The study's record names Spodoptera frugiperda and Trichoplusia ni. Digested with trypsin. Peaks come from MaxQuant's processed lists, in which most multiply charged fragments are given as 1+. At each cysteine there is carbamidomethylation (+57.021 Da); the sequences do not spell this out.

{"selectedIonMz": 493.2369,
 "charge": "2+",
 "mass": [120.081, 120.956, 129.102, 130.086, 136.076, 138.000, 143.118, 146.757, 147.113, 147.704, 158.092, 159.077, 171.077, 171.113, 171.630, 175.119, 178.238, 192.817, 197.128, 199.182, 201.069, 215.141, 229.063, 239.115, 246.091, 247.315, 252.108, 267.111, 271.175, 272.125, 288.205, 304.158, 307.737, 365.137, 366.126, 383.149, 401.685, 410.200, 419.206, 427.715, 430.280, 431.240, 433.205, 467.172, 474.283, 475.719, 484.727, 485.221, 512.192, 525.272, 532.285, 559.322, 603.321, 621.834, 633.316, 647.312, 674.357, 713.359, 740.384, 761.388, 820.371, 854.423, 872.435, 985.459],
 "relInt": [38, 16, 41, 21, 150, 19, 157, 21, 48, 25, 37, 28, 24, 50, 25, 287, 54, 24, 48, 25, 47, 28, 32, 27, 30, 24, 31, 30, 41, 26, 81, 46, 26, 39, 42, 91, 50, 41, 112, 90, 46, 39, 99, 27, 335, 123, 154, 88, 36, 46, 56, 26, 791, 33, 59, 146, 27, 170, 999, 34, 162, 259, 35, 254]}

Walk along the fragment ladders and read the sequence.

With a charge of 2+, the precursor at m/z 493.2369 amounts to 984.459 Da as a neutral molecule.

The y-ion series, read from the C-terminus, with a start of 19.018 (water plus a proton):
y1 175.119: +156.101 = R
y2 288.205: +113.086 = L/I
y3 474.283: +186.078 = W
y4 603.321: +129.038 = E
y5 740.384: +137.063 = H
y6 854.423: +114.039 = N
Difference between MH+ and the last y ion: 131.04 = M

The b-ion series, read from the N-terminus, with a start of 1.007 (one proton):
b2 246.091: +245.084 = a mass that would fit M + N
b3 383.149: +137.058 = H
b4 512.192: +129.043 = E
Interval from the last b ion to the full peptide (MH+ less H2O): 455.26 = an open gap

MNHEWIR is the matched peptide, and its calculated mass is 984.460 Da. Caveat: nothing in these steps tells L from I.

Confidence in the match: confident
Ion assignments: 158.092 y1-NH3, 175.119 y1, 229.063 b2-NH3, 239.115 int(HE-CO), 246.091 b2, 252.108 int(NH), 267.111 int(HE), 271.175 y2-NH3, 288.205 y2, 365.137 b3-H2O, 366.126 b3-NH3, 383.149 b3, 419.206 y6-NH3++, 427.715 y6++, 474.283 y3, 484.727 p-NH3++, 512.192 b4, 603.321 y4, 740.384 y5, 854.423 y6